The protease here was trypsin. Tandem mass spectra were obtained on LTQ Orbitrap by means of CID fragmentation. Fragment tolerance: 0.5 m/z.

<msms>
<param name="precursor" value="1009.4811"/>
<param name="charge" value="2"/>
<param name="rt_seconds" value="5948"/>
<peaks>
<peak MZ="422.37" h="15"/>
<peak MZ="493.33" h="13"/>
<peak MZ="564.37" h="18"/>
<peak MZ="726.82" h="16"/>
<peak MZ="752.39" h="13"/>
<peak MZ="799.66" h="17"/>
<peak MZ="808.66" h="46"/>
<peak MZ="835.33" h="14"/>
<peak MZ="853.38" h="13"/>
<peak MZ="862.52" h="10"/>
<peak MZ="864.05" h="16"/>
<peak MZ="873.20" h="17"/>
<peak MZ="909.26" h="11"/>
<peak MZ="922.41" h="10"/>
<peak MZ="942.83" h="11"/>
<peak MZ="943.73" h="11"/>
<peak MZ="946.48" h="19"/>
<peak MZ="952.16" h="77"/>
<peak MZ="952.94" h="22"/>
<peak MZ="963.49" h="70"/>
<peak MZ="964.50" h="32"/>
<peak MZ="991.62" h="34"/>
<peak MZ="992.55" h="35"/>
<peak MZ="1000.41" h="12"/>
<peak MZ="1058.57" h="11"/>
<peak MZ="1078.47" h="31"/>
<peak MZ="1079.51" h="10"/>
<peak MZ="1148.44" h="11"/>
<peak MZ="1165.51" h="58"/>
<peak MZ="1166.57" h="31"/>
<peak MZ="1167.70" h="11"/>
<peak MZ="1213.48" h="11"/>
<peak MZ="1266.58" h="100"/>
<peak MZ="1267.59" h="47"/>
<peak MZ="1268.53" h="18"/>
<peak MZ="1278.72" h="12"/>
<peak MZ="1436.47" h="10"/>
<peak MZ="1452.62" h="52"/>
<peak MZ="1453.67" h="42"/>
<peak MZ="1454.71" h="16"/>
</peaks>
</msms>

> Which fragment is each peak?
422.37	y3+
493.33	y4+
564.37	y5+
862.52	y8+
963.49	y9+
1078.47	y10+
1165.51	y11+
1266.58	y12+
1452.62	y13+
726.82	y13++
808.66	y14++
873.20	y15++
952.16	y17++
752.39	b6+
853.38	b7+
946.48	y9-NH3+
1148.44	y11-NH3+
864.05	y15-H2O++
835.33	b7-H2O+
922.41	b8-H2O+
1436.47	b13-H2O+
1000.41	precursor-H2O++
964.50	y9+ 13C
1079.51	y10+ 13C
1166.57	y11+ 13C
1267.59	y12+ 13C
1453.67	y13+ 13C

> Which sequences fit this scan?
DSAEYWTSDTNALAAFKK (very high, 99%)

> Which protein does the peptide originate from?
Lipoxygenase (KIW84_045830, A0A9D4XK01, Pisum sativum), residues 823 to 840.

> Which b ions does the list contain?
b6 and b7.

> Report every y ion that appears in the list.
y3, y4, y5, y8, y9, y10, y11, y12, y13, y14, y15 and y17.